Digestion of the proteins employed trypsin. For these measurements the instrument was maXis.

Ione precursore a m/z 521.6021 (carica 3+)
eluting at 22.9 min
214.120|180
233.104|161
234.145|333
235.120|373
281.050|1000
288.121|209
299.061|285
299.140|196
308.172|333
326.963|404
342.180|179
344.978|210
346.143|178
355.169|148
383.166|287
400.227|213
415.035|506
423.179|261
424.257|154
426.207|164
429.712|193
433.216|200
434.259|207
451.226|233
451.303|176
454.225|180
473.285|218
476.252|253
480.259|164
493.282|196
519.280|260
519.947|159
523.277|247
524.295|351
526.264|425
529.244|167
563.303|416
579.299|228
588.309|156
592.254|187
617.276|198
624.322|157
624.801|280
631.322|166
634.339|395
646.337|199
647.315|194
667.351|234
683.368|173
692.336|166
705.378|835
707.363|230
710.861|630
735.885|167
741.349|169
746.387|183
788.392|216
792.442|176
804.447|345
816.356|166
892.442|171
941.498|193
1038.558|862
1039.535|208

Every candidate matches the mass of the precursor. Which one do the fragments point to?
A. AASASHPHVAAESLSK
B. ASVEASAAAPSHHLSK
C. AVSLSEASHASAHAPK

AASASHPHVAAESLSK, listed as A. b and y ions matched in the spectrum: 13 for A, 2 for B and 2 for C.

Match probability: 0.99
Annotation:
- y2, 234.145
- AES internal, 288.121
- HVA internal, 308.172
- SASH internal, 383.166
- b9++, 429.712
- y4, 434.259
- y5, 563.303
- y11-H2O++, 579.299
- y11++, 588.309
- y6, 634.339
- y13++, 667.351
- y7, 705.378
- y14++, 710.861
- b8-H2O, 741.349
- y15++, 746.387
- y8, 804.447
- y9, 941.498
- y10, 1038.558